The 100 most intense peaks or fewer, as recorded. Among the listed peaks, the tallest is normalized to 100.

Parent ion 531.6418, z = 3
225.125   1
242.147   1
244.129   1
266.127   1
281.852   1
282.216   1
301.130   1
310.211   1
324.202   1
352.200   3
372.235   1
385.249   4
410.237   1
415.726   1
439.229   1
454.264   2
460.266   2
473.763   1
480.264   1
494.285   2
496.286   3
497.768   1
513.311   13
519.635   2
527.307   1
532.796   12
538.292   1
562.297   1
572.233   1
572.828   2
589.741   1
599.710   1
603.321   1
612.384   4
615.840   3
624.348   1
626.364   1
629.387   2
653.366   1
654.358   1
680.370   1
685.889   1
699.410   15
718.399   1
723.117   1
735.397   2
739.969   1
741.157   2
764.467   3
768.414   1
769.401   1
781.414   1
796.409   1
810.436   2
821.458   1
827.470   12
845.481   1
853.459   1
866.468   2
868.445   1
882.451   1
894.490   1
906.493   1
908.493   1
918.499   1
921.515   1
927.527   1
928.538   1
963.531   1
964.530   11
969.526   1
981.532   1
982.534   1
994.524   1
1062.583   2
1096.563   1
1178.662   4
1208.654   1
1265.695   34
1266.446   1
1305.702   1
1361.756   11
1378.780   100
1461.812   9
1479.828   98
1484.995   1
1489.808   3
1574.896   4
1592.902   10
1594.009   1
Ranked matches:
#1 ITLSK(+86.04)HQSVQLPR 90%
PTMs: hydroxyisobutyrylation on K5
Chemical formula: C70H121N21O21
Precursor error: -0.6 ppm
Backbone bonds with an ion: 10 of 12
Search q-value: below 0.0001
Source protein: Polypyrimidine tract-binding protein 1 (Ptbp1, P17225)
Protein positions: 430-442
Taxon: Mus musculus
Measured neutral mass: 1591.904 Da
Order not fixed by the main ion series: L11-R13
Labelled peaks: 310.211 -> b3-H2O, 324.202 -> internal-K(+86.04)H-CO, 352.200 -> internal-K(+86.04)H, 439.229 -> internal-SK(+86.04)H, 460.266 -> y11^3+, 473.763 -> y8-H2O^2+, 496.286 -> y4-NH3, 513.311 -> y4, 612.384 -> y5, 624.348 -> y10-H2O^2+, 629.387 -> b5, 699.410 -> y6, 827.470 -> y7, 963.531 -> b8-H2O, 964.530 -> y8, 981.532 -> b8, 1062.583 -> b9-H2O, 1178.662 -> y9, 1208.654 -> b10, 1265.695 -> y10, 1361.756 -> y11-NH3, 1378.780 -> y11, 1461.812 -> y12-H2O, 1479.828 -> y12, 1592.902 -> precursor

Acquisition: The biological material was derived from Mus musculus. Kidney tissue ground in liquid nitrogen and lysed in 8 M urea with deacetylase inhibitors (NAM, TSA). Proteins reduced with DTT, alkylated with iodoacetamide and digested with trypsin. Lactyl-lysine peptides enriched, analysed by LC-MS/MS on a timsTOF Pro. Sample details: material: kidney. Peptides were produced with trypsin as the protease. Spectra from timsTOF Pro. The software merged each recognised isotope cluster into one peak at charge 1.